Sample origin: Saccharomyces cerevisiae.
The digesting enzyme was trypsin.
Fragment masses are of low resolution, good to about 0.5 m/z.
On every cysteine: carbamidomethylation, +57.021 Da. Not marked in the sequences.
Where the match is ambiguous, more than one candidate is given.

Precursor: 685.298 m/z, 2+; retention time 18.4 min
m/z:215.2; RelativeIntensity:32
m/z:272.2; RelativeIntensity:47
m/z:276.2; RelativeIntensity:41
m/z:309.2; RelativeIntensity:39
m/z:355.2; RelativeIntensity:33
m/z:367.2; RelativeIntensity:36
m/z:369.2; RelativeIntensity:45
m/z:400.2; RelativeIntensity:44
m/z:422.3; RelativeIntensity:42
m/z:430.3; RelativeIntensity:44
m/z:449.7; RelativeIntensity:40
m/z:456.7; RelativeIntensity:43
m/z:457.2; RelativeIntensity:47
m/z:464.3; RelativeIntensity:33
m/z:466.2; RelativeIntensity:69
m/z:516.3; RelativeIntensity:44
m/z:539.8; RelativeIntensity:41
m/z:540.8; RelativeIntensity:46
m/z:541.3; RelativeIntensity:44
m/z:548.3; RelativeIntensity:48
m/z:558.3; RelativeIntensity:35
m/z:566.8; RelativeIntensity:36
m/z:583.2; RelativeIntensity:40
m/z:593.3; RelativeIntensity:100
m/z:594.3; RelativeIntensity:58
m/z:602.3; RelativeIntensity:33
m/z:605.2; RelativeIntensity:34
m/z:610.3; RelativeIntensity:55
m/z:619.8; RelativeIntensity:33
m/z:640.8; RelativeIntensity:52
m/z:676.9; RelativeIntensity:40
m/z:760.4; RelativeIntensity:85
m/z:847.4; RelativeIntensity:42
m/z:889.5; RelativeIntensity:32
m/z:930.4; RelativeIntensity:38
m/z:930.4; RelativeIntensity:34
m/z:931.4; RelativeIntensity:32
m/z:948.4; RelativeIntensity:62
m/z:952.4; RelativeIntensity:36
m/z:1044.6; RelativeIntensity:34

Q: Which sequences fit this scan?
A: VGDPFDESTFQGA, probability 0.99

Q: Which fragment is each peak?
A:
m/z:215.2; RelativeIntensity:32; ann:unknown
m/z:272.2; RelativeIntensity:47; ann:b3
m/z:276.2; RelativeIntensity:41; ann:unknown
m/z:309.2; RelativeIntensity:39; ann:unknown
m/z:355.2; RelativeIntensity:33; ann:unknown
m/z:367.2; RelativeIntensity:36; ann:unknown
m/z:369.2; RelativeIntensity:45; ann:b4
m/z:400.2; RelativeIntensity:44; ann:unknown
m/z:422.3; RelativeIntensity:42; ann:y4
m/z:430.3; RelativeIntensity:44; ann:unknown
m/z:449.7; RelativeIntensity:40; ann:unknown
m/z:456.7; RelativeIntensity:43; ann:unknown
m/z:457.2; RelativeIntensity:47; ann:unknown
m/z:464.3; RelativeIntensity:33; ann:unknown
m/z:466.2; RelativeIntensity:69; ann:unknown
m/z:516.3; RelativeIntensity:44; ann:b5
m/z:539.8; RelativeIntensity:41; ann:unknown
m/z:540.8; RelativeIntensity:46; ann:unknown
m/z:541.3; RelativeIntensity:44; ann:unknown
m/z:548.3; RelativeIntensity:48; ann:unknown
m/z:558.3; RelativeIntensity:35; ann:unknown
m/z:566.8; RelativeIntensity:36; ann:unknown
m/z:583.2; RelativeIntensity:40; ann:unknown
m/z:593.3; RelativeIntensity:100; ann:unknown
m/z:594.3; RelativeIntensity:58; ann:unknown
m/z:602.3; RelativeIntensity:33; ann:unknown
m/z:605.2; RelativeIntensity:34; ann:unknown
m/z:610.3; RelativeIntensity:55; ann:y6
m/z:619.8; RelativeIntensity:33; ann:unknown
m/z:640.8; RelativeIntensity:52; ann:unknown
m/z:676.9; RelativeIntensity:40; ann:unknown
m/z:760.4; RelativeIntensity:85; ann:b7
m/z:847.4; RelativeIntensity:42; ann:b8
m/z:889.5; RelativeIntensity:32; ann:unknown
m/z:930.4; RelativeIntensity:38; ann:b9-18
m/z:930.4; RelativeIntensity:34; ann:unknown
m/z:931.4; RelativeIntensity:32; ann:unknown
m/z:948.4; RelativeIntensity:62; ann:b9
m/z:952.4; RelativeIntensity:36; ann:unknown
m/z:1044.6; RelativeIntensity:34; ann:unknown

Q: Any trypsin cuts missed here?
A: No site was missed.

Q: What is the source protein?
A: Potassium-activated aldehyde dehydrogenase, mitochondrial (ALD4, P46367), residues 353 to 365.

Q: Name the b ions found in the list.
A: b3, b4, b5, b7, b8 and b9.